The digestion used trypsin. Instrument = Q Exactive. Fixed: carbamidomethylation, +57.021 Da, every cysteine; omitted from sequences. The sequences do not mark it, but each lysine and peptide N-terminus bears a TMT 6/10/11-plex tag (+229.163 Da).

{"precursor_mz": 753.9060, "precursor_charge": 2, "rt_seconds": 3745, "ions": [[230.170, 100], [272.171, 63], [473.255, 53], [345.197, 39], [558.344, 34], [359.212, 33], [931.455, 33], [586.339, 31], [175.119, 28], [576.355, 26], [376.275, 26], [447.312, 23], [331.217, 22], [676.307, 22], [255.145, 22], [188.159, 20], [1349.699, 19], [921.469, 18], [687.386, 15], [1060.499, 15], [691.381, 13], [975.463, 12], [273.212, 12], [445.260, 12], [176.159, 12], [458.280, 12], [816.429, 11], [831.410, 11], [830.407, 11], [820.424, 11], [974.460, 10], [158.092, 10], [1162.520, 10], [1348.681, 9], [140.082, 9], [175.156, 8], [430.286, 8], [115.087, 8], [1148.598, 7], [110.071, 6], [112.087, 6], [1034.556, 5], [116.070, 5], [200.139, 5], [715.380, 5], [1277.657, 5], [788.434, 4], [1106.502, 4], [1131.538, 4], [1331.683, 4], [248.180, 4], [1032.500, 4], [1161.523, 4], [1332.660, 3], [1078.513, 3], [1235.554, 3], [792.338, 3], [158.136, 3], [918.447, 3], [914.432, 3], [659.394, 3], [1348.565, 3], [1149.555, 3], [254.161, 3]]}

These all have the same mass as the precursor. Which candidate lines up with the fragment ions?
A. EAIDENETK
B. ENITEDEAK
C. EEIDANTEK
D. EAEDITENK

Option B: ENITEDEAK. b and y ions with a match: 4 for A, 16 for B, 4 for C and 4 for D.

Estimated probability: 99%
Annotated peaks: 376.275 y1, 447.312 y2, 576.355 y3, 691.381 y4, 820.424 y5, 921.469 y6, 1034.556 y7, 1148.598 y8, 359.212 b1, 473.255 b2, 586.339 b3, 687.386 b4, 816.429 b5, 931.455 b6, 1060.499 b7, 1131.538 b8, 430.286 y2-NH3, 914.432 b6-NH3, 331.217 a1, 445.260 a2, 558.344 a3, 659.394 a4, 788.434 a5, 1032.500 a7, 230.170 tag ion
Further peaks fit a co-eluting peptide: DIQEDSGMEPR, charge 2, m/z 753.36; its peaks: 175.119 y1, 272.171 y2, 458.280 b2, 676.307 y6, 715.380 b4, 830.407 b5, 974.460 b7, 1161.523 y10